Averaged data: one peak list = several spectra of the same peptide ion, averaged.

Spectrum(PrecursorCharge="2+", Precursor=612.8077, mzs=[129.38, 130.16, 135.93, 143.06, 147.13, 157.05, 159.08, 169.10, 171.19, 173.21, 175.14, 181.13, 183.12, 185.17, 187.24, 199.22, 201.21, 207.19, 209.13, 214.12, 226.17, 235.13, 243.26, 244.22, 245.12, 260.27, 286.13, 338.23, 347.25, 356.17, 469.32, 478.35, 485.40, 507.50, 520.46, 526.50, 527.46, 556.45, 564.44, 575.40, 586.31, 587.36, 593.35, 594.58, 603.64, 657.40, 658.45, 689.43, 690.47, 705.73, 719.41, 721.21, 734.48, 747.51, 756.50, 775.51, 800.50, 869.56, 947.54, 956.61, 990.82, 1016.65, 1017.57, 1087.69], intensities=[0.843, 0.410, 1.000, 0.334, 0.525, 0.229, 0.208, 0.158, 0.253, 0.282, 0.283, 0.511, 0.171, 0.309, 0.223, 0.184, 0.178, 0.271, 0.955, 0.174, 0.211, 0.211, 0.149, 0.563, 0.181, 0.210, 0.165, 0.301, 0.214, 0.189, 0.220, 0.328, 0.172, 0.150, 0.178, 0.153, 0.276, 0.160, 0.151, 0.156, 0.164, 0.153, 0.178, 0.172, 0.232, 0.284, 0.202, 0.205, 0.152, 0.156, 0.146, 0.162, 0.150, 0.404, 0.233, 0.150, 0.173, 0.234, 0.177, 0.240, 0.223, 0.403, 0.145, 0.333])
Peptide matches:
1. HAFLYDMSLK | 0.99
Modifications: none | Elemental formula: C57H85N13O15S | Share of listed intensity explained: 35% | Taxon: Zea mays
Peak identities: 147.13 y1 | 181.13 a2 | 209.13 b2 | 243.26 y2-NH3 | 260.27 y2 | 338.23 b3-H2O | 347.25 y3 | 356.17 b3 | 469.32 b4 | 478.35 y4 | 575.40 y5-H2O | 593.35 y5 | 747.51 b6 | 756.50 y6 | 869.56 y7 | 947.54 b8-H2O | 1016.65 y8 | 1017.57 y8+i | 1087.69 y9

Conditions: The sample material stems from Zea mays. Fragmentation = HCD. The fragment scans are low resolution (about ±0.5 m/z).